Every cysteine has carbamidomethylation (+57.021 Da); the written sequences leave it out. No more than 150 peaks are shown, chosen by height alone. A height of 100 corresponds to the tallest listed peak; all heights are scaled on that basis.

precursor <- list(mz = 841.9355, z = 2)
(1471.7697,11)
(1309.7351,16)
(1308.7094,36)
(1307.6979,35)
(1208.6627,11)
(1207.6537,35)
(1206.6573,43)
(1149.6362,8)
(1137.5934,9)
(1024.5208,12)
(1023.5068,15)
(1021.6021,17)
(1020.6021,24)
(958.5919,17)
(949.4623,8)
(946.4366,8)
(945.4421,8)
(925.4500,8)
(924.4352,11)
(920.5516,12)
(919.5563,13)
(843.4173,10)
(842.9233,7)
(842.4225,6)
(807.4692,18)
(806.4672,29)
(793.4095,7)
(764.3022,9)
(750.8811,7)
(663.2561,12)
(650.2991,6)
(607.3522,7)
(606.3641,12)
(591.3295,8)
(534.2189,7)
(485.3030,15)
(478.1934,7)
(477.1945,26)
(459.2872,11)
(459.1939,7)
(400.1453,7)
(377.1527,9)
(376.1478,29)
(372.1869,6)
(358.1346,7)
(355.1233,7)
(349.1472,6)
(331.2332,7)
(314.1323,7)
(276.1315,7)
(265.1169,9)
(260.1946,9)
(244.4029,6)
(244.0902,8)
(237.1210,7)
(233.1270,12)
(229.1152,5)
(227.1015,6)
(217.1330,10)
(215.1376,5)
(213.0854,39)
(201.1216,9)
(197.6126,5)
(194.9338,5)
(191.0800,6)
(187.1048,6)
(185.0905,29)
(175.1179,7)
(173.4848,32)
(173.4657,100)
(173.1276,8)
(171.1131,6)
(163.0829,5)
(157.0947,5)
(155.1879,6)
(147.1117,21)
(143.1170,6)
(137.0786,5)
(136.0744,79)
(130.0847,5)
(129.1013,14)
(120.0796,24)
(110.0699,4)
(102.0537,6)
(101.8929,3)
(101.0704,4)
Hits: {"DPYTGETISLFQALK": 0.99}
PTMs: none
Formula: C77H119N17O25
Theoretical neutral mass: 1681.8563 Da
Intensity explained: 59%
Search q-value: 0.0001
Order not shown by the fragments: D1-P2, S9-L10
Peak annotations:
| m/z | ion |
|---|---|
| 147.1117 | y1 |
| 260.1946 | y2 |
| 331.2332 | y3 |
| 459.2872 | y4 |
| 606.3641 | y5 |
| 806.4672 | y7 |
| 919.5563 | y8 |
| 1020.6021 | y9 |
| 1149.6362 | y10 |
| 1206.6573 | y11 |
| 1307.6979 | y12 |
| 213.0854 | b2 |
| 376.1478 | b3 |
| 477.1945 | b4 |
| 534.2189 | b5 |
| 663.2561 | b6 |
| 764.3022 | b7 |
| 129.1013 | y1-H2O |
| 130.0847 | y1-NH3 |
| 358.1346 | b3-H2O |
| 185.0905 | a2 |
| 173.1276 | IS-CO internal |
| 201.1216 | IS internal |
| 215.1376 | TI internal |
| 237.1210 | YT-CO internal |
| 265.1169 | YT internal |
| 276.1315 | FQ internal |
| 101.0704 | immonium Q |
| 102.0537 | immonium E |
| 120.0796 | immonium F |
| 136.0744 | immonium Y |
| 137.0786 | immonium Y iso1 |
| 377.1527 | b3 iso1 |
| 478.1934 | b4 iso1 |
| 807.4692 | y7 iso1 |
| 920.5516 | y8 iso1 |
| 1021.6021 | y9 iso1 |
| 1207.6537 | y11 iso1 |
| 1208.6627 | y11 iso2 |
| 1308.7094 | y12 iso1 |

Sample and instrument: Sample: Labeo rohita. Protease used: trypsin. Spectra were recorded on Orbitrap Fusion using HCD fragmentation.